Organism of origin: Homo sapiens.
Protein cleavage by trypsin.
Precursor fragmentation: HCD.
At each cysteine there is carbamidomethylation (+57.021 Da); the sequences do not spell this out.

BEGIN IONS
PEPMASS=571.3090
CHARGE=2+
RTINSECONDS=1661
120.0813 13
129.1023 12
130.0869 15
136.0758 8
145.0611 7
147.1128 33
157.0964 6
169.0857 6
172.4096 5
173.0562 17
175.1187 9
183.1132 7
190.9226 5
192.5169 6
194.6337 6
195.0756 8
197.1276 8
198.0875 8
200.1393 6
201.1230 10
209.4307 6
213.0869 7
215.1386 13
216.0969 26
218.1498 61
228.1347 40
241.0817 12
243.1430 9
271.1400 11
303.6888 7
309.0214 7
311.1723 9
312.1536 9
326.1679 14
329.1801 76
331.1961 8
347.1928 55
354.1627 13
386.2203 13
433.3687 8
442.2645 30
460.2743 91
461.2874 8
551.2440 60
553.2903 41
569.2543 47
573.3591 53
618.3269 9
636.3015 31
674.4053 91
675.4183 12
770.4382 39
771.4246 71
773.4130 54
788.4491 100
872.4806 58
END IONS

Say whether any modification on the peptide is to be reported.
Yes, this peptide has cyclisation to pyroglutamate on the N-terminus.

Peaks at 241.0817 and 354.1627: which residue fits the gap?
The gap amounts to 113.0810; the matching residue is leucine or isoleucine (L/I) at residue mass 113.0841.

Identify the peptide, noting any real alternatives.
[-17.0265]-QEINTLLEAK (almost certain)

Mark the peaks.
y1-H2O 129.10, y1-NH3 130.09, y1 147.11, internal-TL-H2O 197.13, internal-NT-H2O 198.09, y2-H2O 200.14, y2-NH3 201.12, a2 213.09, internal-TL 215.14, internal-NT 216.10, y2 218.15, internal-IN 228.13, b2 241.08, a3 326.17, y3-H2O 329.18, y3 347.19, b3 354.16, y7-NH3^2 386.22, y4-H2O 442.26, y4 460.27, b5-H2O 551.24, b5 569.25, y5 573.36, y6 674.41, y7-H2O 770.44, y7-NH3 771.42, y7 788.45

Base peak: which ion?
That peak, m/z 788.4491, is y7: the last 7 residues (NTLLEAK), charge 1+.

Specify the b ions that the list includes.
b2, b3 and b5.

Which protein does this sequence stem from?
Rho-associated protein kinase 1 (ROCK1, Q13464), residues 809 to 818.